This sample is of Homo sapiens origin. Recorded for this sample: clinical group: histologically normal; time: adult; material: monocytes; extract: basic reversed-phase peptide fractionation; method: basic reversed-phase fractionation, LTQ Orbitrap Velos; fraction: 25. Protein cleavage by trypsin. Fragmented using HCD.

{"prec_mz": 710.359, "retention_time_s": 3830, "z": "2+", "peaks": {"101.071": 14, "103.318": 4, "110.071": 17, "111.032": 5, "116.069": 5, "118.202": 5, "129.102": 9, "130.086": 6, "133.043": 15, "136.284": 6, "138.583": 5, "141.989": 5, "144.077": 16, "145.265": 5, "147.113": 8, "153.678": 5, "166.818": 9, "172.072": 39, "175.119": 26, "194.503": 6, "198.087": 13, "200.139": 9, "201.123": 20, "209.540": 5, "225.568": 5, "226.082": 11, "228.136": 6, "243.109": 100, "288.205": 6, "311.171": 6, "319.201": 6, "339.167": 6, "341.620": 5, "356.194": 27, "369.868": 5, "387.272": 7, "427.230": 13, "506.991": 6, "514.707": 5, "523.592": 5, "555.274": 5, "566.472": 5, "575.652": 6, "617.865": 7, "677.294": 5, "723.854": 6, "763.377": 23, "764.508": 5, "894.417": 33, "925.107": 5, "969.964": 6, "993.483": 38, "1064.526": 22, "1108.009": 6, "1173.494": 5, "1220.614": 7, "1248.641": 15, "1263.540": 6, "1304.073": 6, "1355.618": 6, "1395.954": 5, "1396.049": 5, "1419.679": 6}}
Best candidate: [Carbamyl]-QALAVMSC[Carbamidomethyl]EVLR, very strong
Modified residues: carbamylation on the N-terminus and carbamidomethylation on C8
Share of listed intensity explained: 58%
Cleavages seen: 9 of 11
Protein: Coronin-7 (CORO7, P57737)
Residues: 318-329
Stretches of unproven order: S7-E9
Assigned peaks:
ion	m/z
immonium Q	101.071
immonium C(cam)	133.043
a1+	144.077
b1+	172.072
y1+	175.119
b2-NH3+	226.082
b2+	243.109
y2+	288.205
b3-NH3+	339.167
b3+	356.194
y3+	387.272
b4+	427.230
y6+	763.377
y7+	894.417
y8+	993.483
y9+	1064.526
y11+	1248.641